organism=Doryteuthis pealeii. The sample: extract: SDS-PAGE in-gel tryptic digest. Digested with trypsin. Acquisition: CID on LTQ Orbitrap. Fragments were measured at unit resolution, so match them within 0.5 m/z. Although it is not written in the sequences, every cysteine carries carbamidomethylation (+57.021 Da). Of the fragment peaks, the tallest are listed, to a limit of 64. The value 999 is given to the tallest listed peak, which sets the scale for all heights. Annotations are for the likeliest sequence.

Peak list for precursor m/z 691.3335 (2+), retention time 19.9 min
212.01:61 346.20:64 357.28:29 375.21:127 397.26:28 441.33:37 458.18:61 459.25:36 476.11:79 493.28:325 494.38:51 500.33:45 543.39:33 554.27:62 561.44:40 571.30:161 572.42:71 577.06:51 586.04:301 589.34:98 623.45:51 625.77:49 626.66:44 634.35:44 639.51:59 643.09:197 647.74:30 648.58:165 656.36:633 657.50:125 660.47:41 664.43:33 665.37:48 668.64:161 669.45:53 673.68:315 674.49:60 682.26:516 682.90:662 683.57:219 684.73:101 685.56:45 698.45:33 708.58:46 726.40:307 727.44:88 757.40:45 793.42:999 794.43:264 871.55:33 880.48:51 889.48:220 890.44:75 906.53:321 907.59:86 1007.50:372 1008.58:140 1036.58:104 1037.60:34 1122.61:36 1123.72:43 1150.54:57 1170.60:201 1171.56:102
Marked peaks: 346.20 [y3 +NGR]; 493.28 [y4 +F]; 656.36 [y5 +Y]; 793.42 [y6 +H]; 397.26 [y6++]; 906.53 [y7 +L]; 1007.50 [y8 +T]; 1170.60 [y9 +Y]; 586.04 [y9++]; 643.09 [y10++ +N]; 212.01 [b2 +PN]; 375.21 [b3 +Y]; 589.34 [b5 +TL]; 726.40 [b6 +H]; 889.48 [b7 +Y]; 1036.58 [b8 +F]; 1150.54 [b9 +N]; 357.28 [b3-H2O]; 458.18 [b4-H2O]; 571.30 [b5-H2O]; 871.55 [b7-H2O]; 698.45 [a6]; 1122.61 [a9]; 682.26 [precursor-H2O++]; 494.38 [y4 isotope]; 657.50 [y5 isotope]; 727.44 [b6 isotope]; 794.43 [y6 isotope]; 890.44 [b7 isotope]; 907.59 [y7 isotope]; 1008.58 [y8 isotope]; 1037.60 [b8 isotope]; 1171.56 [y9 isotope]
Putative IDs:
1. PNYTLHYFNGR 0.99
Mods: none | Cleavages seen: 9 of 10 | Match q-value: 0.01 | Protein: S-crystallin (Scry, A0A8E6P5D3) | Position in protein: 34-44 | Precursor neutral mass: 1380.652 Da | Specificity: one end was not made by the enzyme